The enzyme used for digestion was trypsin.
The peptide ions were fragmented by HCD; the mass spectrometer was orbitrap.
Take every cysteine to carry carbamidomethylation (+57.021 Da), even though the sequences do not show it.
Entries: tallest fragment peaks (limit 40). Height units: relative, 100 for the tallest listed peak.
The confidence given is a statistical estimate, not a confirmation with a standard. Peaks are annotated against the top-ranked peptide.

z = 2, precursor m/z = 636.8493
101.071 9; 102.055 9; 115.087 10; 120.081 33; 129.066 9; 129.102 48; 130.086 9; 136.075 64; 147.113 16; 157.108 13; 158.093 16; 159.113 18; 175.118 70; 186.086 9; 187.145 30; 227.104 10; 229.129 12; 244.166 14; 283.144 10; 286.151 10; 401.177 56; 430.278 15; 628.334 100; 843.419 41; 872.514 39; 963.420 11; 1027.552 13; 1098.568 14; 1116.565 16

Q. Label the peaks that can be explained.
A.
175.118 y(1)
430.278 y(4)
872.514 y(8)
286.151 b(2)
401.177 b(3)
843.419 b(7)
1027.552 b(9)
1098.568 b(10)
157.108 y(1)-18
158.093 y(1)-17
229.129 y(2)-17
628.334 parent-17^2
102.055 immonium E

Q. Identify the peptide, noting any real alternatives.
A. REDVLTELAAR - very strong, 99%

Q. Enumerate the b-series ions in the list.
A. b2, b3, b7, b9 and b10.

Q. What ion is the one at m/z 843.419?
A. At m/z 843.419: b(7), corresponding to the first 7 residues (REDVLTE), charge 1+.

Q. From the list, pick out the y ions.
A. y1, y4 and y8.